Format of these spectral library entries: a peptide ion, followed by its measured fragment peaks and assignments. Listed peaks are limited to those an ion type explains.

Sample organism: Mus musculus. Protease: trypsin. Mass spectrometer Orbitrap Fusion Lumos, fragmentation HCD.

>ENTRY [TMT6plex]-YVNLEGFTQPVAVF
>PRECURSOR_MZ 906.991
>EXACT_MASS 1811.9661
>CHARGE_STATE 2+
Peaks
120.081 0.618 imm(F)
143.118 0.150 VA-28 internal
166.086 0.061 y1
169.134 0.640 PV-28 internal
171.113 0.091 VA internal
197.129 0.569 PV internal
230.114 0.144 TQ internal
230.170 0.256 cleaved tag
265.155 0.053 y2
268.166 0.742 PVA internal
288.135 0.199 GFT-18 internal
306.145 0.049 GFT internal
325.187 0.054 QPV internal
365.239 0.089 a1
367.234 0.088 PVAV internal
393.234 0.305 b1
464.308 0.065 a2
492.303 0.318 b2
532.314 0.050 y5
578.351 0.054 a3
606.346 0.820 b3
691.435 0.188 a4
719.430 0.630 b4
820.478 0.126 a5
848.472 1.000 b5
888.474 0.053 b6-17
1024.567 0.281 a7
1025.570 0.343 a7+i
1052.562 0.495 b7
1053.565 0.625 b7+i
1125.614 0.059 a8
1135.600 0.226 b8-18
1153.613 0.274 b8
1253.674 0.074 a9
1263.658 0.103 b9-18
1281.669 0.275 b9
Confidence in the match: 99%

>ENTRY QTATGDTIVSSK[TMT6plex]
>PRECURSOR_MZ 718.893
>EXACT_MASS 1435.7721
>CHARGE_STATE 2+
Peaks
145.097 0.040 TA-28 internal
173.092 0.048 TA internal
202.119 0.053 a2
212.103 0.150 b2-18
213.087 0.050 b2-17
217.082 0.127 DT internal
230.113 0.142 b2
230.170 0.207 cleaved tag
274.103 0.145 TGD internal
283.140 0.104 b3-18
301.151 0.037 b3
375.151 0.054 TGDT internal
376.276 0.300 y1
385.172 0.096 b4-17
463.308 0.285 y2
532.329 0.034 y3-18
550.340 0.916 y3
556.236 0.095 b6-18
631.398 0.046 y4-18
649.408 1.000 y4
657.284 0.053 b7-18
658.268 0.077 b7-17
709.888 0.094 precursor-18^2
762.492 0.322 y5
863.539 0.332 y6
978.566 0.117 y7
1017.578 0.033 y8-18
1035.587 0.274 y8
1118.624 0.034 y9-18
1136.635 0.235 y9
1207.672 0.151 y10
Confidence in the match: 99%

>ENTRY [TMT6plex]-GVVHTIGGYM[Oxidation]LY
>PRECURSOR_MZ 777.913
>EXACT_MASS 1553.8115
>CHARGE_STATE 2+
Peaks
136.076 0.230 imm(Y)
230.170 0.165 cleaved tag
233.132 0.218 M[Oxidation]L-28 internal
261.127 0.063 M[Oxidation]L internal
278.113 0.189 GGY internal
287.192 0.092 b1
295.165 0.055 y2
311.106 0.058 YM[Oxidation] internal
358.265 0.173 a2
386.260 0.334 b2
409.758 0.187 b6-18^2
418.763 0.155 b6^2
425.149 0.119 GGYM[Oxidation] internal
438.268 0.089 b7-18^2
447.274 0.361 b7^2
457.333 0.143 a3
466.779 0.213 b8-18^2
475.785 1.000 b8^2
485.328 0.799 b3
548.311 0.076 b9-18^2
557.316 0.287 b9^2
594.392 0.197 a4
622.387 0.632 b4
630.834 0.168 b10^2
695.440 0.126 a5
705.424 0.208 b5-18
723.435 0.511 b5
745.914 0.066 precursor-64^2
808.523 0.060 a6
818.508 0.100 b6-18
836.518 0.167 b6
893.539 0.143 b7
950.561 0.228 b8
1085.628 0.145 a9
1113.624 0.121 b9
Confidence in the match: 99%

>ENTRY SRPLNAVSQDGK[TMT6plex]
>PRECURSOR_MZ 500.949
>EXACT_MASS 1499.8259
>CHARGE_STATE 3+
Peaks
227.114 0.154 b2-17
230.170 0.365 cleaved tag
244.140 0.115 b2
320.182 0.137 b6^2
329.689 0.139 y4-18^2
376.275 0.189 y1
433.297 0.929 y2
454.277 0.097 b4
530.313 0.070 y3-18
548.323 0.638 y3
568.319 0.535 b5
611.361 0.736 a6
639.356 1.000 b6
659.355 0.255 y4-17
676.381 0.141 y4
710.430 0.416 a7
738.424 0.220 b7
745.403 0.091 y5-18
746.386 0.070 y5-17
763.413 0.424 y5
797.460 0.138 a8
807.445 0.078 b8-18
825.455 0.092 b8
Confidence in the match: 99%

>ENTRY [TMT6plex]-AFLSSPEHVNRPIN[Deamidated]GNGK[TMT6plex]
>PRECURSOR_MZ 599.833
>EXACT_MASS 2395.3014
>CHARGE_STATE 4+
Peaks
199.108 0.058 PE-28 internal
209.140 0.098 HV-28 internal
227.102 0.080 PE internal
230.170 0.251 cleaved tag
237.134 0.057 HV internal
267.109 0.042 EH internal
301.207 0.195 b1
364.162 0.060 PEH internal
370.220 0.048 VNR internal
376.276 0.057 y1
420.281 0.076 a2
433.297 0.268 y2
448.276 0.634 b2
479.271 0.109 y11^3
479.605 0.120 y11^3+i
533.365 0.092 a3
547.340 0.059 y3
549.793 0.066 b8^2
554.636 0.060 y13^3
561.360 0.528 b3
587.336 0.056 y4-17
591.828 0.055 y9-17^2
604.362 1.000 y4
620.397 0.056 a4
630.381 0.339 b4-18
648.392 0.563 b4
649.873 0.581 y10^2
702.363 0.046 y5-17
707.429 0.192 a5
709.891 0.055 y11-17^2
717.414 0.411 b5-18
718.405 0.464 y11^2
719.390 0.319 y5
725.885 0.062 b11-17^2
726.388 0.076 b11-17^2+i
735.424 0.627 b5
773.919 0.075 b12-18^2
774.418 0.087 b12-17^2
782.923 0.177 b12^2
783.425 0.224 b12^2+i
831.450 0.199 y13^2
831.951 0.285 y13^2+i
918.482 0.048 y15^2
918.983 0.095 y15^2+i
929.525 0.177 y7
933.524 0.154 a7
961.518 0.461 b7
Confidence in the match: 98%